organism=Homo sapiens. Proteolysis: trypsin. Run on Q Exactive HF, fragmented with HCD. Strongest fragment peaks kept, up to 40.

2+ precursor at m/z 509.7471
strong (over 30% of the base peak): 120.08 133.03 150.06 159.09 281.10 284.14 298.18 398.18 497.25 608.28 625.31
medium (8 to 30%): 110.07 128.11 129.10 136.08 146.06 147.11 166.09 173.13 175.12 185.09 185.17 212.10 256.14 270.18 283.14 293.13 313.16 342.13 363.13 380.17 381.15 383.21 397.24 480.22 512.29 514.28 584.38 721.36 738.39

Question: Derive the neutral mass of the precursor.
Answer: The m/z less the proton mass (1.00728), all multiplied by 2, is 1017.480 Da.

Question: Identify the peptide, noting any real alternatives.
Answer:
1. NPWVQIMM	0.99

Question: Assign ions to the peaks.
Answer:
y1	150.06
y2	281.10
b2	212.10
b3	398.18
b4	497.25
b5	625.31
b6	738.39
b3-H2O	380.17
b3-NH3	381.15
b4-NH3	480.22
b5-NH3	608.28
b6-NH3	721.36
int. PW-CO	256.14
int. PW	284.14
int. PWV	383.21
W immonium	159.09

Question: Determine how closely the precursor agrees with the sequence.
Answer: Error in ppm: +2.0 (calculated m/z 509.7461).

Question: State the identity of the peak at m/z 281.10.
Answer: The peak at m/z 281.10 belongs to y2, i.e. the last 2 residues (MM), charge 1+.

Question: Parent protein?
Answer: Small ribosomal subunit protein mS25 (MRPS25, P82663), residues 59 to 66.